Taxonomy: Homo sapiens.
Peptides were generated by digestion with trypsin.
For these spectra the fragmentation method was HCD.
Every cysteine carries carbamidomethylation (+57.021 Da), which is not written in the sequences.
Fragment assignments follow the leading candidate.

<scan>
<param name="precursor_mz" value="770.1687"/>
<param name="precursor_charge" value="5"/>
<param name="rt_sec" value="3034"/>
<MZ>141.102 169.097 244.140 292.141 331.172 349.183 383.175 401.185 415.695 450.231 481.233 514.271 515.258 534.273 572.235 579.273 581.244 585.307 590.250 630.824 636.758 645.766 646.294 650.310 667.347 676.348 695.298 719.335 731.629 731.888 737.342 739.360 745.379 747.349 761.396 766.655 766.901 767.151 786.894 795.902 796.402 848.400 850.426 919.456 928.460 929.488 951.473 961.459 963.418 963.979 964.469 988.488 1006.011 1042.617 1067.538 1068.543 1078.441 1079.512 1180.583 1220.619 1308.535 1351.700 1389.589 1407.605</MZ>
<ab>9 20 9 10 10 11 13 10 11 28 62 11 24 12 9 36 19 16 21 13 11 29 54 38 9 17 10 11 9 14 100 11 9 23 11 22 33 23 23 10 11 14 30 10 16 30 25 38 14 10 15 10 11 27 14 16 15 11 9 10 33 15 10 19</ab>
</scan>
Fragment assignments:
y3 +SSR: 349.183
y4 +T: 450.231
y5 +E: 579.273
y6 +A: 650.310
y7 +S: 737.342
y8 +L: 850.426
y9 +T: 951.473
y11 +TQ: 1180.583
y18(2+): 928.460
y19(2+) +A: 963.979
y24(2+): 1220.619
b5: 515.258
b6 +M: 646.294
b7 +T: 747.349
b8 +T: 848.400
b9 +D: 963.418
b10 +D: 1078.441
b11(2+) +T: 590.250
b12 +E: 1308.535
b13 +V: 1407.605
y2-H2O: 244.140
y3-H2O: 331.172
y7-H2O: 719.335
y18-H2O(2+): 919.456
b8-H2O(2+): 415.695
b11-H2O(2+): 581.244
b12-H2O(2+): 645.766
b13-H2O: 1389.589
b13-H2O(2+): 695.298
int. PA-CO: 141.102
int. PA: 169.097
int. PGH: 292.141
int. PAMT: 401.185
int. PAMTL: 514.271
int. PAMTLA: 585.307
Assignment: RADTAMTTDDTEVPAMTLAPGHAALETQTLSAETSSR
Confidence: 99%
Modified residues: none | Precursor neutral mass: 3845.807 Da | Order not fixed by the main ion series: R1-A5, P14-L18, P20-E26, T27-Q28, S35-R37